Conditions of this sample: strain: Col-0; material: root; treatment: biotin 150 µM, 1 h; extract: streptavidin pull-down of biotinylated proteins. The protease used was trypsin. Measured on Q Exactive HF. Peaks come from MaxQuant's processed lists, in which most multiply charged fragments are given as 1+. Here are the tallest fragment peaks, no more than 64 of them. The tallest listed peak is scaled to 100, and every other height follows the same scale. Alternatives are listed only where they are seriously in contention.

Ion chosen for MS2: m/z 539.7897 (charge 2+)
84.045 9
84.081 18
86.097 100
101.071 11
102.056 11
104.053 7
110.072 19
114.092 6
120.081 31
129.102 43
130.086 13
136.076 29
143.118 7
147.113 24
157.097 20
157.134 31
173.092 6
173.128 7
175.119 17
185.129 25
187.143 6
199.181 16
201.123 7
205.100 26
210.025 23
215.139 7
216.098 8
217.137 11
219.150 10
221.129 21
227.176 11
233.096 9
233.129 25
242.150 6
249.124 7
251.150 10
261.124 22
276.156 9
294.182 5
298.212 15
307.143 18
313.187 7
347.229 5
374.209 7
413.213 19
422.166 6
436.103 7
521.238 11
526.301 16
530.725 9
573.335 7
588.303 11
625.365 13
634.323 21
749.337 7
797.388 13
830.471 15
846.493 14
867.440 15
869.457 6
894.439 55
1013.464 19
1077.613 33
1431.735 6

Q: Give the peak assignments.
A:
y1 +K: 147.113
y2 +C[Carbamidomethyl]: 307.143
y3 +D: 422.166
y4 +V: 521.238
y4^2: 261.124
y5 +I: 634.323
y6 +Y: 797.388
y7 +P: 894.439
b2 +AL: 185.129
y1-18: 129.102
y1-17: 130.086
a2: 157.134
internal LPY: 374.209
internal PYIVD: 588.303
K-17 immonium: 84.081
L/I immonium: 86.097
Y immonium: 136.076

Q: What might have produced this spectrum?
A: ALPYIVDC[Carbamidomethyl]K [90%]